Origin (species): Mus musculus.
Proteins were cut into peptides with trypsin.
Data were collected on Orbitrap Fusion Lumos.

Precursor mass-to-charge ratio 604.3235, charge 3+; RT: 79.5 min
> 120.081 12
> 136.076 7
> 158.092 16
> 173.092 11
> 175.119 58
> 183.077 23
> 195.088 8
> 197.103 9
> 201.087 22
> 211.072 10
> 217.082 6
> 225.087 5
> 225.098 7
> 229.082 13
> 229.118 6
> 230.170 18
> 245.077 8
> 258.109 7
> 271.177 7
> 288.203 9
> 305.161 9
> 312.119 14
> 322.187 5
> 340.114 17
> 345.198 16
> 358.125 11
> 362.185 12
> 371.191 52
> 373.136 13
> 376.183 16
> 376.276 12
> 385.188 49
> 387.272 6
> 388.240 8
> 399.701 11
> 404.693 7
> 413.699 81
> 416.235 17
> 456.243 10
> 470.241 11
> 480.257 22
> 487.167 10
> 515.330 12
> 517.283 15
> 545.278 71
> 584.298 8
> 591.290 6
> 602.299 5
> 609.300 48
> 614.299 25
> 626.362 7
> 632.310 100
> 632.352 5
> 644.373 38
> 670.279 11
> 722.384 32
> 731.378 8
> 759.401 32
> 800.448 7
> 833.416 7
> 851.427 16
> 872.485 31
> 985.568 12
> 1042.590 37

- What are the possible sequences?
  1) [TMT6plex]-DAESHGLIDEQVLR	99%

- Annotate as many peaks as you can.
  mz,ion
158.092,y1-17
173.092,int(AE-28)
175.119,y1
183.077,int(AE-18)
195.088,int(HG)
197.103,int(SH-28)
201.087,int(AE)
217.082,int(ES)
225.098,int(SH)
229.118,int(ID)
230.170,cleaved tag
245.077,int(DE)
258.109,int(EQ)
271.177,y2-17
288.203,y2
345.198,b1
373.136,int(DEQ)
376.183,b5-18^2
385.188,b5^2
387.272,y3
388.240,a2
404.693,b6-18^2
413.699,b6^2
416.235,b2
470.241,b7^2
515.330,y4
517.283,a3
545.278,b3
584.298,b9^2
614.299,b4-18
626.362,y5-18
632.310,b4
644.373,y5
759.401,y6
872.485,y7
985.568,y8
1042.590,y9

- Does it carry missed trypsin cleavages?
  Count: 0.

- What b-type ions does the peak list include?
  b1, b2, b3, b4, b5, b6, b7 and b9.

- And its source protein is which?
  Dystonin (Dst, Q91ZU6), residues 1607 to 1620.